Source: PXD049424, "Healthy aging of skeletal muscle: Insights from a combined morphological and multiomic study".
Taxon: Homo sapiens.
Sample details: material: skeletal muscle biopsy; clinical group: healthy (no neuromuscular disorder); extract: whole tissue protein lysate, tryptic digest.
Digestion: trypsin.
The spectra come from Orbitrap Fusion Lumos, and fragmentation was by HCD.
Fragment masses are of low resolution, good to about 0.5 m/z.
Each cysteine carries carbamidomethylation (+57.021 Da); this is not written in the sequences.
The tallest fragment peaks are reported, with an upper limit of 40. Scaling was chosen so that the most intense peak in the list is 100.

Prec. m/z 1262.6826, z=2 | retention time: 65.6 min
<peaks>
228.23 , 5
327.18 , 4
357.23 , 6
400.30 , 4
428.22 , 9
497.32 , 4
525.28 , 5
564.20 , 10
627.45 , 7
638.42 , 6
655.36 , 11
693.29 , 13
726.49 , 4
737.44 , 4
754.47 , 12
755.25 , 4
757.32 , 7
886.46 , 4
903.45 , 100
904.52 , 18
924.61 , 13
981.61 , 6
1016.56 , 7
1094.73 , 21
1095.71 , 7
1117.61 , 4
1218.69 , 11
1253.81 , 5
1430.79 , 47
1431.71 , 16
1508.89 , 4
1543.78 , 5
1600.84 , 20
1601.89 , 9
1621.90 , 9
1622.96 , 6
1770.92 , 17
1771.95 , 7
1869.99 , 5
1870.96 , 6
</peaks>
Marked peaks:
y4+ 564.20
y5+ +E 693.29
y7+ +PI 903.45
y8+ +I 1016.56
y9+ +T 1117.61
y10+ +T 1218.69
y12+ +PD 1430.79
y13+ +L 1543.78
y14+ +G 1600.84
y16+ +GL 1770.92
y17+ +V 1869.99
b2+ +VK 228.23
b4+ +AE 428.22
b6+ +NI 655.36
b7+ +V 754.47
b9+ +GL 924.61
b10+ +G 981.61
b11+ +L 1094.73
b15+ 1508.89
b16+ +I 1621.90
y7-NH3+ 886.46
b5-NH3+ 525.28
b6-NH3+ 638.42
b7-NH3+ 737.44
a4+ 400.30
a6+ 627.45
a7+ 726.49
prec-H2O++ 1253.81
y7+ isotope 904.52
b11+ isotope 1095.71
y12+ isotope 1431.71
y14+ isotope 1601.89
b16+ isotope 1622.96
y16+ isotope 1771.95
y17+ isotope 1870.96
Leading candidate: VKAENIVGLGLPDTTIPIECQEK
Conf.: probable, 90%
Modified residues: only the fixed ones; Formula: C110H186N28O37S; Calculated mass: 2523.3254 Da; Share of listed intensity explained: 95%; Bonds covered: 13 of 22; Source protein: Titin (TTN, Q8WZ42); Order not shown by the fragments: V1-K2, A3-E4, N5-I6, G8-L9, P12-D13, P17-I18, C20-K23